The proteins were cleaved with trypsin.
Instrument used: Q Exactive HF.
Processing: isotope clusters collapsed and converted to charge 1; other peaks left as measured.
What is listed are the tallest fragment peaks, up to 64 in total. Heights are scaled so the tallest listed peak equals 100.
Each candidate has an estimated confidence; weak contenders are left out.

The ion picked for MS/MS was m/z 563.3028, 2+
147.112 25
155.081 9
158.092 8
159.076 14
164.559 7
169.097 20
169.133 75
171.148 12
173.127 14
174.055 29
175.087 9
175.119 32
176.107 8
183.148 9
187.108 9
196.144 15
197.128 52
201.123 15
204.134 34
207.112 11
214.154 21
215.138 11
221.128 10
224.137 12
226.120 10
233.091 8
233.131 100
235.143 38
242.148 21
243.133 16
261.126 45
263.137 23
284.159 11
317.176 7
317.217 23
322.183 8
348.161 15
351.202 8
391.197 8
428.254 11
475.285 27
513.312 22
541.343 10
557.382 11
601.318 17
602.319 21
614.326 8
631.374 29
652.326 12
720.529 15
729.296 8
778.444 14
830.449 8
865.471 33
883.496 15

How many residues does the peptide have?
The peptide is 11 residues long.

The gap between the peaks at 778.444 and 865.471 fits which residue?
It works out to 87.027, which fits serine (S) (residue mass 87.032).

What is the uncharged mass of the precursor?
From (m/z − 1.00728) × 2 we get 1124.591 Da.

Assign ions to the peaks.
147.112 y1+
187.108 y2-NH3+
197.128 b2-CH4SO+
204.134 y2+
233.131 a2+
242.148 internal ALG
261.126 b2+
284.159 b3-CH4SO+
317.217 y3+
348.161 b3+
391.197 internal SFGV
475.285 y5+
631.374 y7+
778.444 y8+
865.471 y9+

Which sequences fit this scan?
M(+15.99)LSFGVSALGK
Est. probability: 99%
Not ruled out: none

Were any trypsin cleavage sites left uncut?
No missed cleavages.

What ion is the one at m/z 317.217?
m/z 317.217: y3+, the last 3 residues (LGK), charge 1+.

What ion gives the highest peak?
The peak at m/z 233.131 is a2+: the first 2 residues (ML), charge 1+, minus CO.